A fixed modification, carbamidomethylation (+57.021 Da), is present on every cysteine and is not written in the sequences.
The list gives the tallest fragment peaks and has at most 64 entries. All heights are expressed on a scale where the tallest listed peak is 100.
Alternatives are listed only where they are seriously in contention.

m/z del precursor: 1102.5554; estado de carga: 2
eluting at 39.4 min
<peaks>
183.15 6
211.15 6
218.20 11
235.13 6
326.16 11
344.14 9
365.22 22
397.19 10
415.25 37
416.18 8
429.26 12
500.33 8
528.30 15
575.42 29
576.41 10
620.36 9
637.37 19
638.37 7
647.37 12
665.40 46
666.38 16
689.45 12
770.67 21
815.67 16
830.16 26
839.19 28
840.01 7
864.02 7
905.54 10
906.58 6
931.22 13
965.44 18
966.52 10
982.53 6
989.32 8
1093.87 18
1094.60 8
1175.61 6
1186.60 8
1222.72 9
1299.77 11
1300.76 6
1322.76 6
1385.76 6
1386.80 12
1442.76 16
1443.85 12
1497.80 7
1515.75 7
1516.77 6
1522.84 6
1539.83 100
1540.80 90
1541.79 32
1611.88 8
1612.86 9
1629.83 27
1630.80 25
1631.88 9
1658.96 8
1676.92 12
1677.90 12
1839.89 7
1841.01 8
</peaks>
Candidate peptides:
1) EVDAIHPGYGFLSENPLFAK: confident, 99%
Calculated monoisotopic mass: 2203.0950 Da
Share of listed intensity explained: 88%
Cleavages seen: 15 of 19
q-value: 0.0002
Measured neutral mass: 2203.096 Da
Stretches of unproven order: E1-D3, G10-F11, A19-K20
Explained peaks: b2-H2O+ 211.15 | y2+ 218.20 | b3-H2O+ 326.16 | b3+ 344.14 | y3+ 365.22 | b4-H2O+ 397.19 | b4+ 415.25 | b4+ M+1 416.18 | a5+ 500.33 | b5+ 528.30 | y5+ 575.42 | y5+ M+1 576.41 | a6+ 637.37 | b6-H2O+ 647.37 | b6+ 665.40 | b6+ M+1 666.38 | y6+ 689.45 | y14++ 770.67 | b15++ 815.67 | y15-H2O++ 830.16 | y15++ 839.19 | b16++ 864.02 | y8+ 905.54 | y8+ M+1 906.58 | y17++ 931.22 | b9-NH3+ 965.44 | b9-NH3+ M+1 966.52 | b9+ 982.53 | precursor-H2O++ 1093.87 | b11+ 1186.60 | y11+ 1222.72 | b12+ 1299.77 | b12+ M+1 1300.76 | y12+ 1385.76 | b13+ 1386.80 | y13+ 1442.76 | y13+ M+1 1443.85 | b14-H2O+ 1497.80 | b14+ 1515.75 | b14+ M+1 1516.77 | y14-NH3+ 1522.84 | y14+ 1539.83 | y14+ M+1 1540.80 | b15-H2O+ 1611.88 | b15-NH3+ 1612.86 | b15+ 1629.83 | b15+ M+1 1630.80 | y15-H2O+ 1658.96 | y15+ 1676.92 | y15+ M+1 1677.90 | b17+ 1839.89 | b17+ M+1 1841.01

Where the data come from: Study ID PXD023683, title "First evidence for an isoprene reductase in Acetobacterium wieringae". An anaerobic enrichment culture dominated by Acetobacterium wieringae (with a minor Comamonas sp.) was grown on H2/bicarbonate with or without isoprene to find proteins involved in isoprene reduction to methylbutene. Label-free comparative metaproteomics of replicate cultures from both conditions was combined with metagenome-assembled genomes. Sample conditions: organism: enrichment culture (Acetobacterium wieringae and Comamonas sp.); material: cells; medium: H2/bicarbonate minimal medium; treatment: isoprene; time: 10 days. Cleaved with trypsin. Run on Orbitrap Fusion Lumos, fragmented with HCD. MS2 resolution: low (0.5 m/z tolerance).